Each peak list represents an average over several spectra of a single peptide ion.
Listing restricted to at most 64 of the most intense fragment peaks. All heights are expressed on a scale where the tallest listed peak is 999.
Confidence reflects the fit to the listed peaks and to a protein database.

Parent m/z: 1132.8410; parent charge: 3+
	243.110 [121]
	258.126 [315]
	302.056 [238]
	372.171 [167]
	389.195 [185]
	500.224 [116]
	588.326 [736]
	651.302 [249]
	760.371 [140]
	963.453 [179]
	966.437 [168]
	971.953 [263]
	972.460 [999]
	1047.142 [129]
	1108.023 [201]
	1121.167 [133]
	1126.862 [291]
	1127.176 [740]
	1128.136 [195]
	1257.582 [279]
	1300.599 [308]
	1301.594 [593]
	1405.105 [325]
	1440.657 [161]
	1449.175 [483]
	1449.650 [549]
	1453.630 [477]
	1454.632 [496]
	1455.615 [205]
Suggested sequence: AWNQPGNNGQDRDPWGSSKPGGNSEGN[+0.9840]GNKGGR, probability 0.90
Modifications: deamidation on N27
Molecular formula: C138H206N50O52
Bonds covered: 8 of 32
Organism: Escherichia coli
Fragment assignments: internal NQ 243.11, b2 258.13, b3 372.17, b4 500.22, y6 588.33, y14^2 651.30, y8 760.37, y20-H2O^2 963.45, y20^2 972.46, y31^3 1047.14, y22^2 1108.02, precursor-NH3^3 1127.18, y14 1301.59, b27^2 1405.11, y29-NH3^2 1440.66, y29^2 1449.18, b13 1453.63, b13 M+1 1454.63, b13 M+2 1455.62

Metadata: The sample was obtained from Escherichia coli. Fragmented by HCD.